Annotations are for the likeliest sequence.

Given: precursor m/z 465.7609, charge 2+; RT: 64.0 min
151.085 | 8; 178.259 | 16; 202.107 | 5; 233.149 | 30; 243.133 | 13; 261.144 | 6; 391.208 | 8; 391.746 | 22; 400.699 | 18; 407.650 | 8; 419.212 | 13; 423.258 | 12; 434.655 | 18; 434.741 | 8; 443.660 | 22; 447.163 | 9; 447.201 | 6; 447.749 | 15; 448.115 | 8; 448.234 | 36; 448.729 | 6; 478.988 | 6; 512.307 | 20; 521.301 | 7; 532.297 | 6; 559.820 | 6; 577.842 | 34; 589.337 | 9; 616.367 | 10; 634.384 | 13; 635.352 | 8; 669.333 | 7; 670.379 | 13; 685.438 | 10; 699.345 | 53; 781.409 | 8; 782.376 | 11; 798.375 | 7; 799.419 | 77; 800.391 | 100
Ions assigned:
* 243.133 = y2-H2O
* 261.144 = y2
* 419.212 = y4
* 512.307 = b5
* 532.297 = y5
* 670.379 = b7
* 781.409 = b8-H2O
* 799.419 = b8
First choice: LPTSLGTEL [95%]
Formula: C41H71N9O15 | Share of listed intensity explained: 23% | Cleavages seen: 4 of 8 | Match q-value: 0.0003 | Species: Homo sapiens | Measured neutral mass: 929.507 Da | Stretches of unproven order: L1-S4, G6-T7

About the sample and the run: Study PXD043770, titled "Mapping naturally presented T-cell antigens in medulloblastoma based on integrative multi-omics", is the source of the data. The sample is from Homo sapiens. Recorded for this sample: material: brain tumor tissue; clinical group: medulloblastoma; extract: HLA class I immunoprecipitation (W6/32). Digestion protocol: none (no protease). Acquired on Orbitrap Fusion Lumos with CID.